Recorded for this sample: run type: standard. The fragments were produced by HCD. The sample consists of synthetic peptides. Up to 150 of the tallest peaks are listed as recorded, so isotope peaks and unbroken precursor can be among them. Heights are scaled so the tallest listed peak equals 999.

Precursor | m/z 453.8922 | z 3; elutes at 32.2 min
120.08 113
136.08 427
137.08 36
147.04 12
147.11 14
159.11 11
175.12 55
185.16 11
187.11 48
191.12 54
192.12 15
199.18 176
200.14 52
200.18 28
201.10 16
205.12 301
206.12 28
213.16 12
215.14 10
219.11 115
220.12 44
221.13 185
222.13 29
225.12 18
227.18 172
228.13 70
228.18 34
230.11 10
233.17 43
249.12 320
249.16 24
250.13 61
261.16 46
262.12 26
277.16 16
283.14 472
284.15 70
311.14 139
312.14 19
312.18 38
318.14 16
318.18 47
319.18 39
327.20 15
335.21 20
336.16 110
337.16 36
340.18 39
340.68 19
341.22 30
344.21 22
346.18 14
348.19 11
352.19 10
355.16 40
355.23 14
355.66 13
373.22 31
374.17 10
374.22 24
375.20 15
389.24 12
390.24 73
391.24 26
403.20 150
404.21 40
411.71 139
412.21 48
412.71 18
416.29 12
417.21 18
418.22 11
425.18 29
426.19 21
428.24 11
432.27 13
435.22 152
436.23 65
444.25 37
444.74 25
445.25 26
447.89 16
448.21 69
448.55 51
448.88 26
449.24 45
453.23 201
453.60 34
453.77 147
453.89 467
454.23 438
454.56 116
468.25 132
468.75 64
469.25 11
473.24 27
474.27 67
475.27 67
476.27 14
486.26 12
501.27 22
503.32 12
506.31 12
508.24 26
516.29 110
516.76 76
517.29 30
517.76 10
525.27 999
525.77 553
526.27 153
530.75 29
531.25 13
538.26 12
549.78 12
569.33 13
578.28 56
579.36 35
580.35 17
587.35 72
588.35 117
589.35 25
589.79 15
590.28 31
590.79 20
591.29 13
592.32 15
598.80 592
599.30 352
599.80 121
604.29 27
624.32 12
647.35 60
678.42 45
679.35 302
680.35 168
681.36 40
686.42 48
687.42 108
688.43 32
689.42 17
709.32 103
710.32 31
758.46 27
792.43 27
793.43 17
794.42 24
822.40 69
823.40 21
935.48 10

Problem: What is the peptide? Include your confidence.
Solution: YFNLLMEHHR [0.99]

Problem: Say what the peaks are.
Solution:
y1 +R: 175.12
y2 +H: 312.18
y3 +H: 449.24
y3^2: 225.12
y4 +E: 578.28
y5 +M: 709.32
y5^2: 355.16
y6 +L: 822.40
y6^2: 411.71
y7^2 +L: 468.25
y8^2 +N: 525.27
y9^2 +F: 598.80
b2 +YF: 311.14
b3 +N: 425.18
b4 +L: 538.26
y8-NH3^2: 516.76
y9-H2O^2: 589.79
y9-NH3^2: 590.28
a2: 283.14
parent-H2O^3: 447.89
parent-NH3^3: 448.21
parent^3: 453.89
LL-CO internal: 199.18
NL-CO internal: 200.14
LL internal: 227.18
NL internal: 228.13
FN internal: 262.12
NLL internal: 341.22
FNL internal: 375.20
immonium F: 120.08
immonium Y: 136.08
immonium Y+i: 137.08
LL-CO internal+i: 200.18
LL internal+i: 228.18
a2+i: 284.15
b2+i: 312.14
y5^2+i: 355.66
y6^2+i: 412.21
y6^2+2i: 412.71
parent-NH3^3+i: 448.55
parent-NH3^3+2i: 448.88
parent^3+i: 454.23
y7^2+i: 468.75
y7^2+2i: 469.25
y8^2+i: 525.77
y8^2+2i: 526.27
y9-NH3^2+i: 590.79
y9-NH3^2+2i: 591.29
y9^2+i: 599.30
y9^2+2i: 599.80
y6+i: 823.40

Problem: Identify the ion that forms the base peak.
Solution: The peak at m/z 525.27 is y8^2: the last 8 residues (NLLMEHHR), charge 2+.

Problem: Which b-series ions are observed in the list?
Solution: b2, b3 and b4.

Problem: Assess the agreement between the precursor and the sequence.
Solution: The calculated value is m/z 453.8924, and the resulting error is -0.4 ppm.